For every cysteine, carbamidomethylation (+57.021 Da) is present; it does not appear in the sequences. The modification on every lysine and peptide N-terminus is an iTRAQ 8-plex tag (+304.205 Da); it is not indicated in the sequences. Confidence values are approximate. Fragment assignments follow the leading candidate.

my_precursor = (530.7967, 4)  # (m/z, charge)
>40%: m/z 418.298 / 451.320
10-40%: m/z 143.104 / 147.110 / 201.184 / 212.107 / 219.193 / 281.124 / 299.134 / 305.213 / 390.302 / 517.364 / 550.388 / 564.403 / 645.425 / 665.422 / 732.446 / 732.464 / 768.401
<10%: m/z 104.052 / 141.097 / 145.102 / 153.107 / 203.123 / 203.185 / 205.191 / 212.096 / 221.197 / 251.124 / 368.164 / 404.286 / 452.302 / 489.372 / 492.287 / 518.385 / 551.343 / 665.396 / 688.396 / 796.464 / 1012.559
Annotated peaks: y1 (451.320) | y2 (550.388) | y3 (665.422) | y4 (796.464) | b1 (418.298) | b2 (517.364) | b3 (645.425) | b4 (732.464) | b7-H2O (1012.559) | a1 (390.302) | a2 (489.372) | int. SPN-H2O (281.124) | int. SPN (299.134) | immonium M (104.052) | tag ion (305.213)
Proposed peptide: LVQSPNSFFMDVK
Estimated probability: 99%
Modifications: only the fixed ones; Molecular formula: C83[13C]14H154N22[15N]2O26S; Monoisotopic mass: 2119.1597 Da; Mass error: -1.0 ppm; Bond coverage: 8 of 12; Observed mass: 2119.158 Da

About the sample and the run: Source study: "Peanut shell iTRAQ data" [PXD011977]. The sample derives from Arachis hypogaea. Enzymatic digestion was performed using trypsin. Source instrument: TripleTOF 5600.